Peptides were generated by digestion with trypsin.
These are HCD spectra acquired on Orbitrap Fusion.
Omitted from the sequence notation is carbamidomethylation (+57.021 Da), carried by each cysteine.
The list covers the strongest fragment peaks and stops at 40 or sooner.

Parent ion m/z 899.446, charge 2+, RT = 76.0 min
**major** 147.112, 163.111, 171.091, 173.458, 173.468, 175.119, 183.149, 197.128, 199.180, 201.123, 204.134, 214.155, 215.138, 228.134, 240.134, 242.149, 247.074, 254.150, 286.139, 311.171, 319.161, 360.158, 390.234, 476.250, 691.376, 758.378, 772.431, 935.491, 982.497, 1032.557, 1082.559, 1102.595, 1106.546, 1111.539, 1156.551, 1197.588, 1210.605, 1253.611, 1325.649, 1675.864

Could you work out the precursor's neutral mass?
Take the m/z, subtract 1.00728, multiply what remains by 2, and you get 1796.877 Da.

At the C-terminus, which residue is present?
Arginine (R).

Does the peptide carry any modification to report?
No, none to report.

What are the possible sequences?
MDILGADFYGAVEQIR (confident, 99%)

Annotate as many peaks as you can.
ion	m/z
y1+	175.119
int(GAV)	228.134
int(LGA)	242.149
b2+	247.074
b3+	360.158
y7+	772.431
y8+	935.491
y9+	1082.559
y10+	1197.588
y12+	1325.649

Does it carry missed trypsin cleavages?
None were missed.

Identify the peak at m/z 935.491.
m/z 935.491 corresponds to y8+, i.e. the last 8 residues (YGAVEQIR), charge 1+.